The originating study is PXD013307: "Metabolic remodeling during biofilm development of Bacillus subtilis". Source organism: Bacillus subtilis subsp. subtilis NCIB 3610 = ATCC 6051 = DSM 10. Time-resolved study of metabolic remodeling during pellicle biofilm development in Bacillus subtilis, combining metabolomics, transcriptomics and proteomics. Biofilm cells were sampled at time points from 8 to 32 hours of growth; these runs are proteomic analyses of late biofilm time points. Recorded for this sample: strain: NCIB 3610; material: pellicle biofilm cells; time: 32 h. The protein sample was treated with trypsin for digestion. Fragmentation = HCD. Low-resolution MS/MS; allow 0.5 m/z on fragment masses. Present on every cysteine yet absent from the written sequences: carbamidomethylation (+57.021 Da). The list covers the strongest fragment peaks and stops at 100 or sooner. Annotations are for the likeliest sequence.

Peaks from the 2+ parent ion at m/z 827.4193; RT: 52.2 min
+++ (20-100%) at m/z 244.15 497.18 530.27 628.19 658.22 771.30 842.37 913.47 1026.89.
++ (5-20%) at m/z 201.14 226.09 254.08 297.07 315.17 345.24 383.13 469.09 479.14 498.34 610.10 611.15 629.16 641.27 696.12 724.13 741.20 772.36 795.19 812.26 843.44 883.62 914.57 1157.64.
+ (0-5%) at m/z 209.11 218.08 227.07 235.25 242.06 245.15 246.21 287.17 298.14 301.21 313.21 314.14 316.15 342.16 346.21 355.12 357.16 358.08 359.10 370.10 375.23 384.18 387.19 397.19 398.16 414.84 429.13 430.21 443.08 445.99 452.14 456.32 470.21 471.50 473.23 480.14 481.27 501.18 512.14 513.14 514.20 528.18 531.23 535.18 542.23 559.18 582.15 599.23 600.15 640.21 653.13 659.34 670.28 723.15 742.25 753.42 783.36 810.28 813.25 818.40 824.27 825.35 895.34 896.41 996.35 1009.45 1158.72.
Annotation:
- 244.15: y2 +PK
- 345.24: y3 +T
- 473.23: y4 +Q
- 530.27: y5 +G
- 658.22: y6 +Q
- 771.30: y7 +I
- 842.37: y8 +A
- 913.47: y9 +A
- 1026.89: y10 +L
- 1157.64: y11 +M
- 254.08: b3 +[Gln->pyro-Glu]-QAA
- 383.13: b4 +E
- 497.18: b5 +N
- 628.19: b6 +M
- 741.20: b7 +L
- 812.26: b8 +A
- 641.27: y6-NH3
- 896.41: y9-NH3
- 479.14: b5-H2O
- 610.10: b6-H2O
- 723.15: b7-H2O
- 724.13: b7-NH3
- 355.12: a4
- 469.09: a5
- 226.09: a3 or y2-H2O
- 384.18: b4 13C
- 498.34: b5 13C
- 531.23: y5 13C
- 629.16: b6 13C
- 659.34: y6 13C
- 742.25: b7 13C
- 772.36: y7 13C
- 813.25: b8 13C
- 843.44: y8 13C
- 914.57: y9 13C
- 1158.72: y11 13C
First choice: [Gln->pyro-Glu]-QAAENMLAAIQGQTPK
How sure: 50%
Other candidates: [Gln->pyro-Glu]-QAAENMIAAIQGQTPK, 50%
I/L variants: identical fragment masses.
Observed mass: 1652.824 Da